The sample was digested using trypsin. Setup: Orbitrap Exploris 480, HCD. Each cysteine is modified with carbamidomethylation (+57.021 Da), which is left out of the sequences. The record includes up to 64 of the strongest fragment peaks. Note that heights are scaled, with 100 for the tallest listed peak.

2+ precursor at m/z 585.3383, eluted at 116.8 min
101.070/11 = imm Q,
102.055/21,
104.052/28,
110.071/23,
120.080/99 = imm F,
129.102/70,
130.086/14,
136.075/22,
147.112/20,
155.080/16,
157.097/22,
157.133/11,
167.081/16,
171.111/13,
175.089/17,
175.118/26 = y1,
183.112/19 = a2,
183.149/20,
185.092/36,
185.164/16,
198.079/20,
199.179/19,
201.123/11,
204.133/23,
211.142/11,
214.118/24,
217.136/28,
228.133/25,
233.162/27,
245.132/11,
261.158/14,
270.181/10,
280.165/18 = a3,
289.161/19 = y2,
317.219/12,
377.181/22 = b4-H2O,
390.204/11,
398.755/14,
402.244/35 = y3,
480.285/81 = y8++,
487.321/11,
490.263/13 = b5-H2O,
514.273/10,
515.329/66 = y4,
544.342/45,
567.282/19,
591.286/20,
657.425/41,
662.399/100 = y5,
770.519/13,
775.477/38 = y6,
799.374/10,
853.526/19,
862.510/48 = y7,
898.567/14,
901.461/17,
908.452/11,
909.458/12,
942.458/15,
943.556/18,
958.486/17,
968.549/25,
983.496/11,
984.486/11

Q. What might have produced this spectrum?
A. [Gln->pyro-Glu]-QVPSIFLINR
Confidence: firm, 99%
Another precursor seems to contribute: GGVIGGGSGAAAGAIIGGLIGK, 3+, precursor 585.00. Ions: y1 147.112, y2 204.133, b3 214.118, y3 317.219, y5 487.321, y6 544.342, y7 657.425, y10 898.567